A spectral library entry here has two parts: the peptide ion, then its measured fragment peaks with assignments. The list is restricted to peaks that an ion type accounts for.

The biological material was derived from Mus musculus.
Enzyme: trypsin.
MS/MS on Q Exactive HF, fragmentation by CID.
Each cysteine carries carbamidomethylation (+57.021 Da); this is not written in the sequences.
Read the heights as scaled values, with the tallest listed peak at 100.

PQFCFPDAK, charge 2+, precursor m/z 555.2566
226.121:3 (b2)
308.108:4 (int FC)
333.179:5 (y3)
373.191:4 (b3)
412.219:7 (y4-H2O)
430.230:46 (y4)
436.167:5 (int QFC)
533.219:15 (b4)
559.284:4 (y5-H2O)
577.298:30 (y5)
652.294:6 (a5)
680.283:8 (b5)
737.331:30 (y6)
777.353:5 (b6)
875.344:10 (b7-NH3)
884.399:85 (y7)
892.370:27 (b7)
994.445:6 (y8-H2O)
995.440:24 (y8-NH3)
1012.456:41 (y8)
1109.511:100 (p)
Reliability: very high, 99%

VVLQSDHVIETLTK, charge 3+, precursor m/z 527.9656
340.125:16 (int SDH)
361.243:19 (y3)
462.293:25 (y4)
591.327:12 (y5)
626.828:43 (y11-H2O^2)
692.382:40 (y12^2)
704.419:73 (y6)
741.912:24 (y13^2)
803.486:27 (y7)
940.559:27 (y8)
1055.566:13 (y9)
1142.602:25 (y10)
1252.640:100 (y11-H2O)
1270.657:40 (y11)
1383.759:91 (y12)
Reliability: very high, 99%